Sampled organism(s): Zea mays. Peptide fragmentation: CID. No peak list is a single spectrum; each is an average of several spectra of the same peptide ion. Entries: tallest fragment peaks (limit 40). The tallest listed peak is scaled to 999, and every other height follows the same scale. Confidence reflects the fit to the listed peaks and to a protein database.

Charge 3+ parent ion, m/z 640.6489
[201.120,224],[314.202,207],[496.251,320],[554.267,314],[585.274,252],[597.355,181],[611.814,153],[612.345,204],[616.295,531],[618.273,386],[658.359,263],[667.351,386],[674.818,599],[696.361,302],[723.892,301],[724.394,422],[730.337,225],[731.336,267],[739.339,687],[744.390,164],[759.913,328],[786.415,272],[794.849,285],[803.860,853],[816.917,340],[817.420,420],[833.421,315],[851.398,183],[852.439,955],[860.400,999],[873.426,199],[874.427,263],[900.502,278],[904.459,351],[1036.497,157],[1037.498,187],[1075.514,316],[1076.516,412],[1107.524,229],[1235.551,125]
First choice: SILEELC[+57.0215]GNAHSIYWK, probability 99%
Mods: carbamidomethylation on C7 | Chemical formula: C86H130N22O26S | Monoisotopic mass: 1918.9247 Da | Matched intensity: 54% | Residues the ladder does not order: S1-I2, G8-N9, S12-I13, Y14-K16
Explained peaks:
[201.120,224] [b(2)],[314.202,207] [b(3)],[496.251,320] [y(3)],[554.267,314] [b(5)-H2O],[585.274,252] [unknown],[597.355,181] [unknown],[611.814,153] [unknown],[612.345,204] [unknown],[616.295,531] [unknown],[618.273,386] [y(10)^2+],[658.359,263] [unknown],[667.351,386] [b(6)-H2O],[674.818,599] [y(11)^2+],[696.361,302] [y(5)],[723.892,301] [unknown],[724.394,422] [unknown],[730.337,225] [y(12)-H2O^2+],[731.336,267] [unknown],[739.339,687] [y(12)^2+],[744.390,164] [unknown],[759.913,328] [unknown],[786.415,272] [unknown],[794.849,285] [y(13)-H2O^2+],[803.860,853] [y(13)^2+],[816.917,340] [unknown],[817.420,420] [unknown],[833.421,315] [y(6)],[851.398,183] [y(14)-H2O^2+],[852.439,955] [unknown],[860.400,999] [y(14)^2+],[873.426,199] [unknown],[874.427,263] [unknown],[900.502,278] [unknown],[904.459,351] [y(7)],[1036.497,157] [unknown],[1037.498,187] [unknown],[1075.514,316] [y(9)],[1076.516,412] [y(9) isotope],[1107.524,229] [unknown],[1235.551,125] [y(10)]